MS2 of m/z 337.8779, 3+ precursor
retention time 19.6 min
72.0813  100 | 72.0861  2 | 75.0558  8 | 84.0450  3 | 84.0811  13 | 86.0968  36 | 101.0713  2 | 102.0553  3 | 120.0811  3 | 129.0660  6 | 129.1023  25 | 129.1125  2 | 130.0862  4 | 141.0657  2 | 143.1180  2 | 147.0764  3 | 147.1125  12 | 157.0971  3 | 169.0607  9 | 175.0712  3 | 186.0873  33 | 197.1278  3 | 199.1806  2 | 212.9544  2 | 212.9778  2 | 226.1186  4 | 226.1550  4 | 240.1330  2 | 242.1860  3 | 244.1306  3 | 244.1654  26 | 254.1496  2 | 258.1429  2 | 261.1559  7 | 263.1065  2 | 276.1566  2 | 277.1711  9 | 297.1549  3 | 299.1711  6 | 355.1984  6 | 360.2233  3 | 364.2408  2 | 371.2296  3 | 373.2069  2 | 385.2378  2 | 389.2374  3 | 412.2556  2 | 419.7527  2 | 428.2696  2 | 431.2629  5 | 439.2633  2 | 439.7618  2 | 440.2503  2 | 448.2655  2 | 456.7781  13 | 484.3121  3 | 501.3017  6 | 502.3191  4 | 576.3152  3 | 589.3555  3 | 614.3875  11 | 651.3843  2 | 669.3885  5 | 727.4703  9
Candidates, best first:
#1 VGQILKEPK | 0.99
Precursor error: -0.6 ppm
Intensity explained: 75%
Neutral mass: 1010.612 Da
Explained peaks:
- Imm-V, 72.0813
- Imm-E-H2O, 84.0450
- Imm-K-NH3, 84.0811
- Imm-L/I, 86.0968
- Imm-Q, 101.0713
- Imm-E, 102.0553
- a(2), 129.1023
- y(1)-NH3, 130.0862
- y(1), 147.1125
- b(2), 157.0971
- int. GQ, 186.0873
- y(2)-H2O, 226.1550
- int. KE-H2O, 240.1330
- int. LK, 242.1860
- y(2), 244.1654
- int. KE, 258.1429
- int. GQI, 299.1711
- y(3)-H2O, 355.1984
- y(6)^2, 364.2408
- int. LKE, 371.2296
- y(3), 373.2069
- int. GQIL, 412.2556
- y(7)-NH3^2, 419.7527
- y(7)^2, 428.2696
- y(8)-NH3^2, 448.2655
- y(8)^2, 456.7781
- int. ILKE, 484.3121
- y(4), 501.3017
- y(5), 614.3875
- y(6), 727.4703

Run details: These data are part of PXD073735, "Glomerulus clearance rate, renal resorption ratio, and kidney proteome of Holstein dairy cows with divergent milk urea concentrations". The biological source of the sample is Bos taurus. Recorded for this sample: strain: German Holstein; material: kidney cortex and medulla; medium: total mixed ration, 15% crude protein. The enzyme used for digestion was trypsin. Data acquired on Q Exactive HF.